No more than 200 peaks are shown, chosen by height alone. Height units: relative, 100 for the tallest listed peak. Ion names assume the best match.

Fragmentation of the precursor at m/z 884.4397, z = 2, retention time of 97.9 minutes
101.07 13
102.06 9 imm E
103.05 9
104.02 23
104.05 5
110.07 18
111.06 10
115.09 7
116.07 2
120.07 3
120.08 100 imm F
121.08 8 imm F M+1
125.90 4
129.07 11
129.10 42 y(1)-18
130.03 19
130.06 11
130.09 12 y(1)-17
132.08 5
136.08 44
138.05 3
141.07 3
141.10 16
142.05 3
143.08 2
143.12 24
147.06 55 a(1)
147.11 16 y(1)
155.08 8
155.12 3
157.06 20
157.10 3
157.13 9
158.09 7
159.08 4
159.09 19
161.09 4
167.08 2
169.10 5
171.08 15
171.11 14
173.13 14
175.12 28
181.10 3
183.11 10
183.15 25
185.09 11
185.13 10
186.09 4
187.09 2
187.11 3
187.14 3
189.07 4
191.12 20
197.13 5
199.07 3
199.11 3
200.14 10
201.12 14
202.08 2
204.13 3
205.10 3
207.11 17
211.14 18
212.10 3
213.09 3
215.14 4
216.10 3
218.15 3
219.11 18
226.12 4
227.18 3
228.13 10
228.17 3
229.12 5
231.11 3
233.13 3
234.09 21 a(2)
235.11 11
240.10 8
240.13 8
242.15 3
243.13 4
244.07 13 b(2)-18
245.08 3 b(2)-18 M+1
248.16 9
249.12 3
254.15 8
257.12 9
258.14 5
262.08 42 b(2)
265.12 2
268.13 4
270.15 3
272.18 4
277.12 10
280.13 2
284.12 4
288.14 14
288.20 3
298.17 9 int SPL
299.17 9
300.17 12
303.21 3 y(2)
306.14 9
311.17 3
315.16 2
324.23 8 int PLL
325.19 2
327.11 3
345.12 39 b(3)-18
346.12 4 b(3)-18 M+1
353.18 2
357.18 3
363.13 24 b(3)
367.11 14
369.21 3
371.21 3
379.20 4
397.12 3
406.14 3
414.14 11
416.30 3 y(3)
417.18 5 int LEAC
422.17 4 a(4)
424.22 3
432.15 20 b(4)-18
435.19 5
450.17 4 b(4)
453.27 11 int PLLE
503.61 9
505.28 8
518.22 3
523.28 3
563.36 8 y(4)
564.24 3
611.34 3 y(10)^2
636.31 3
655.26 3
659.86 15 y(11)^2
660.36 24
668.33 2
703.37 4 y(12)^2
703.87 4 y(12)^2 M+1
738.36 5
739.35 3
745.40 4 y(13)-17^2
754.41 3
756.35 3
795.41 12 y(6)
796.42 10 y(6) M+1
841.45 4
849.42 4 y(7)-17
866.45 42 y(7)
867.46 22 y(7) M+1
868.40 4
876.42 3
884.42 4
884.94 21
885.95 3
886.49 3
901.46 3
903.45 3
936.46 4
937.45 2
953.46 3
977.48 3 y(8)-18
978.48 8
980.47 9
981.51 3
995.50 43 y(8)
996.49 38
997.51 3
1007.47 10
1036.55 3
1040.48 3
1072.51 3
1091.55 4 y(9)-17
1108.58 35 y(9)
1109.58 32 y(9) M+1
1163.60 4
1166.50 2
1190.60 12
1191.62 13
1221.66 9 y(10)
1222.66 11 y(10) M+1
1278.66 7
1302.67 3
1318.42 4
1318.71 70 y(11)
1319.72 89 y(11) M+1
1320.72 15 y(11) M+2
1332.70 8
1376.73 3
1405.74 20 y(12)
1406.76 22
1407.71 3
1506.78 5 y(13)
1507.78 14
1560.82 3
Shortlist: {"C(+71.04)STSPLLEACEFLRK": 0.70}
Neutral mass: 1766.865 Da

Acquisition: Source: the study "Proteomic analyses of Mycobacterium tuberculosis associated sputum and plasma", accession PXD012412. The study's record names Mycobacterium tuberculosis and Homo sapiens. Recorded for this sample: extract: FASP tryptic digest. Cleavage enzyme: trypsin. Fragmentation was carried out by HCD, with Q Exactive as the instrument.